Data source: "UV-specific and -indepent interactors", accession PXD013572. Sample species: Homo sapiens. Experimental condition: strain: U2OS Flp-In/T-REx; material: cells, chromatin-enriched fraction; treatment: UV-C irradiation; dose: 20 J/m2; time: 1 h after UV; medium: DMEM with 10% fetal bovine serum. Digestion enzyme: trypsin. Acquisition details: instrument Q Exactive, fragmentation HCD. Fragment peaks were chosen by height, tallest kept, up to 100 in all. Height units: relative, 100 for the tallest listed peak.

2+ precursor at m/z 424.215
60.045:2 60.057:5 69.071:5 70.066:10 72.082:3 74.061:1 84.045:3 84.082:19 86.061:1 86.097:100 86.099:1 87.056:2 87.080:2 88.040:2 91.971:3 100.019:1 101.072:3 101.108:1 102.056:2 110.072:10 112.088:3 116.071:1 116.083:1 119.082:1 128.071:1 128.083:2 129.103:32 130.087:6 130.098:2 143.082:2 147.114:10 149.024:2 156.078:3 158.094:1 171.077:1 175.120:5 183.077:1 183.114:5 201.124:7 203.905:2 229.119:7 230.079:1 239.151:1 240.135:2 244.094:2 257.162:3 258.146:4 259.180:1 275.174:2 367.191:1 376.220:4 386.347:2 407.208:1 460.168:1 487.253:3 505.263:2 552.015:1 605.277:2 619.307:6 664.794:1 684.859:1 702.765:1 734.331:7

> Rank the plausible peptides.
IDNETQK 99%

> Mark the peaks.
86.097: imm. L/I
129.103: y1-18
84.082: imm. K-17
147.114: y1
201.124: a2
229.119: b2
734.331: y6
619.307: y5
130.087: y1-17
258.146: y2-17
376.220: y3
84.045: imm. E-18
101.072: imm. Q
487.253: y4-18
257.162: y2-18
87.056: imm. N
88.040: imm. D
102.056: imm. E
244.094: internal NE
505.263: y4
275.174: y2
74.061: imm. T
460.168: internal DNET
230.079: internal DN
101.108: imm. K

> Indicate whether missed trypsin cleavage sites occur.
It has none.